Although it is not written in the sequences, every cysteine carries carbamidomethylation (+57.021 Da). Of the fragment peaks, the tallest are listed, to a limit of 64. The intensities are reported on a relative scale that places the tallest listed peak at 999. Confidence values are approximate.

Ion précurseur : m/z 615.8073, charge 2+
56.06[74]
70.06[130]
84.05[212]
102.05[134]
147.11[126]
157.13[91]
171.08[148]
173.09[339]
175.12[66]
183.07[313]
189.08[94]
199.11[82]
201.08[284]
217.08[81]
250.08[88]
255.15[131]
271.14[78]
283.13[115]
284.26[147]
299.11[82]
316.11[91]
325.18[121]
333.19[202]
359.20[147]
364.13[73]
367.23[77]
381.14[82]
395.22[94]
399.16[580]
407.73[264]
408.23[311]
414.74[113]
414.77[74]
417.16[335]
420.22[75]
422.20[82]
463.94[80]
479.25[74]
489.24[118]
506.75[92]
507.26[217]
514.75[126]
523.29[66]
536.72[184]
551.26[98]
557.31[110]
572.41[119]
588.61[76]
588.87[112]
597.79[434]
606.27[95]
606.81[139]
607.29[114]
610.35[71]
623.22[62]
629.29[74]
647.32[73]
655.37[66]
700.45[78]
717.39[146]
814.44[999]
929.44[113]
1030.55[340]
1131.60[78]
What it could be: {"EADTPPLSSWK": "99%"}
Mass error: +5.9 ppm; Explained intensity: 51%; Backbone bonds with an ion: 7 of 10; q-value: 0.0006
Annotated peaks: 70.06 -> Imm-P, 84.05 -> Imm-E-H2O, 173.09 -> a2, 183.07 -> b2-H2O, 189.08 -> DT-CO internal, 199.11 -> TP internal, 201.08 -> b2, 217.08 -> DT internal, 316.11 -> b3, 333.19 -> y2, 359.20 -> y6²⁺, 399.16 -> b4-H2O, 407.73 -> y7²⁺, 417.16 -> b4, 420.22 -> y3, 489.24 -> y4-H2O, 506.75 -> y9-H2O²⁺, 507.26 -> y4, 606.81 -> precursor-H2O²⁺, 607.29 -> precursor-NH3²⁺, 717.39 -> y6, 814.44 -> y7

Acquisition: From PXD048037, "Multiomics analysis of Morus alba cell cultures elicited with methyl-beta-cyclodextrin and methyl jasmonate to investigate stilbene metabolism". The biological material was derived from Morus alba. Recorded for this sample: material: suspension culture cells; extract: total protein, phenol extraction, tryptic digest; treatment: control (unelicited); time: 24 h. Enzymatic digestion was performed using trypsin. Acquired on 6550 iFunnel Q-TOF LC/MS with CID.